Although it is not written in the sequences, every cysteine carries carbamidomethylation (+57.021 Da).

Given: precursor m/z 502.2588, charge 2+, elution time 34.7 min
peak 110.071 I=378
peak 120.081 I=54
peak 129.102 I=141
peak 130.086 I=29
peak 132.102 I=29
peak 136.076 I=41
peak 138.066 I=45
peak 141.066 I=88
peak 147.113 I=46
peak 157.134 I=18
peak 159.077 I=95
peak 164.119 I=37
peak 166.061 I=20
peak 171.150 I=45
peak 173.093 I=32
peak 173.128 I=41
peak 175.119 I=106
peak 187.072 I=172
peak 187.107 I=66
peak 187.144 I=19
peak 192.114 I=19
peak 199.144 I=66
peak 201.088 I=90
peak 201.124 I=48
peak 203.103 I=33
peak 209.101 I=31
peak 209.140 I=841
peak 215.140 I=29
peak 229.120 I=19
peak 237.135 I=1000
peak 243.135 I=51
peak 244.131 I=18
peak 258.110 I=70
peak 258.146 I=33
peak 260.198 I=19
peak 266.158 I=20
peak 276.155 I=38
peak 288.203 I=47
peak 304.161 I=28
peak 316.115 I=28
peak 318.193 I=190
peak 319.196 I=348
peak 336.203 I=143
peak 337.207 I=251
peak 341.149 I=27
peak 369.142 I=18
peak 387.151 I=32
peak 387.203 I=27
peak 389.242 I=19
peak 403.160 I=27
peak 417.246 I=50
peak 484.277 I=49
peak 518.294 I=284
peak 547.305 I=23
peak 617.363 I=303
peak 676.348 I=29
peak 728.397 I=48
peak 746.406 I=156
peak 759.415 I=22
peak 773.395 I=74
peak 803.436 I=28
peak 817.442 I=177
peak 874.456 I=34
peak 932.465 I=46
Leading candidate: ADAEVTLER (0.99)
PTMs: none
Chemical formula: C41H70N12O17
Precursor mass error: +4.8 ppm
Matched intensity: 25%
Species: Danio rerio
Order not shown by the fragments: none
Peak identities:
a2	159.077
y1	175.119
b2	187.072
b3	258.110
y2	304.161
internal-DAE	316.115
b4-H2O	369.142
b4	387.151
y3	417.246
y4	518.294
y5	617.363
y6-H2O	728.397
y6	746.406
y7	817.442
y8	932.465

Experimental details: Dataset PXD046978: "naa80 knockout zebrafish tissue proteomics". Material from Danio rerio was analysed. Recorded for this sample: material: gut; genotype: wild type. The peptides result from digestion with trypsin. The measurements used Orbitrap Exploris 480 as the mass spectrometer and HCD for fragmentation.